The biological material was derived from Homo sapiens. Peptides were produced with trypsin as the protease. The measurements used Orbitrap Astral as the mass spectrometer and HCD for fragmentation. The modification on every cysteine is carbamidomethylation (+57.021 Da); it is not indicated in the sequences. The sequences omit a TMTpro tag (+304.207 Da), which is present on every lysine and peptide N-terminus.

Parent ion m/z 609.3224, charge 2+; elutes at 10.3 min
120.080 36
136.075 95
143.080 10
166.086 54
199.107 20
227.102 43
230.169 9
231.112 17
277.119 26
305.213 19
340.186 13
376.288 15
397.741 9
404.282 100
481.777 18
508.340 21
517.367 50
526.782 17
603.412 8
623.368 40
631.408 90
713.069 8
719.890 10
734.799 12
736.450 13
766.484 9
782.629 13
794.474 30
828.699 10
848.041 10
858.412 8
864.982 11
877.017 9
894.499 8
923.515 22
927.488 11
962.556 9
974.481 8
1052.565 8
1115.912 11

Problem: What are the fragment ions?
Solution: y_1 (166.086), b_1 (404.282), b_2 (517.367), b_3 (631.408), b_4 (794.474), b_5 (923.515), b_6 (1052.565), y_2-H2O (277.119), a_1 (376.288), a_3 (603.412), imm F (120.080), imm Y (136.075), intact tag (305.213)

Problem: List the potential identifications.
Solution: VINYEEF 99%

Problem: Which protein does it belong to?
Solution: Tubulin polymerization-promoting protein family member 3 (TPPP3, Q9BW30), residues 69 to 75.

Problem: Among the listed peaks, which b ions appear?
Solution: b1, b2, b3, b4, b5 and b6.

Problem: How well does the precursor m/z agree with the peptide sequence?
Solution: The theoretical value, m/z 609.3223, yields a relative error of +0.2 ppm.

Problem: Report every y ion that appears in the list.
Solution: y1.